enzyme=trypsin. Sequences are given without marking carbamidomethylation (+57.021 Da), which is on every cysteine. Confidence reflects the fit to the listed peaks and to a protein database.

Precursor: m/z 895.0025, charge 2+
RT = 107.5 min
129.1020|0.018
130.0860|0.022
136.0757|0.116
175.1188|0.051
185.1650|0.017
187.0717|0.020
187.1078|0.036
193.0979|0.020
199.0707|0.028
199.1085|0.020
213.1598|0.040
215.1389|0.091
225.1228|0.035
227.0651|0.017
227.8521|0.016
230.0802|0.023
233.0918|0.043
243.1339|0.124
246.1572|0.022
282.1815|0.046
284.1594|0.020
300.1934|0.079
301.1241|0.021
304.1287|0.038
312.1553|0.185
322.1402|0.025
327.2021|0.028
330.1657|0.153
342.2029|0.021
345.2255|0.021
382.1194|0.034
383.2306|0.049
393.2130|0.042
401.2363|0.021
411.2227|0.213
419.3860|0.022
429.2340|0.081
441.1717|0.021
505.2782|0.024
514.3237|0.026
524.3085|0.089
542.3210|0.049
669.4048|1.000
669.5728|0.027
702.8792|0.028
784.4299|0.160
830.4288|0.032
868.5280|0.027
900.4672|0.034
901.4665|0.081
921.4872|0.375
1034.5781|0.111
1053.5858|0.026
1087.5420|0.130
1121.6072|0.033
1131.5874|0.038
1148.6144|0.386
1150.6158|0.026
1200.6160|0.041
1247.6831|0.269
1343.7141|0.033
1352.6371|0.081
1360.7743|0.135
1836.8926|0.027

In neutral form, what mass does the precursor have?
Neutral mass = 2 × (m/z − 1.00728) = 1787.990 Da.

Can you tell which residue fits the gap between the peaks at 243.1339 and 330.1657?
Here the gap is 87.0318, a match for serine (S) with its residue mass of 87.0320.

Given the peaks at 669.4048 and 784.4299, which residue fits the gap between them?
Between the peaks lies a gap of 115.0251, matching aspartate (D), for which the residue mass is 115.0269.

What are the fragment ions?
175.1188 (y1 +R); 246.1572 (y2 +A); 345.2255 (y3 +V); 669.4048 (y6 +PNL); 784.4299 (y7 +D); 921.4872 (y8 +H); 1034.5781 (y9 +I); 1148.6144 (y10 +N); 1247.6831 (y11 +V); 1360.7743 (y12 +L); 243.1339 (b2 +EL); 330.1657 (b3 +S); 429.2340 (b4 +V); 542.3210 (b5 +L); 1131.5874 (y10-NH3); 225.1228 (b2-H2O); 312.1553 (b3-H2O); 411.2227 (b4-H2O); 524.3085 (b5-H2O); 1200.6160 (b11-NH3); 215.1389 (a2); 401.2363 (a4); 514.3237 (a5); 185.1650 (int VL-CO); 187.1078 (int SV); 213.1598 (int VL); 282.1815 (int LSV-H2O); 300.1934 (int LSV); 327.2021 (int LVN)

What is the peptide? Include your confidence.
ELSVLVNIHDPNLVAR
ID confidence: confident, 99%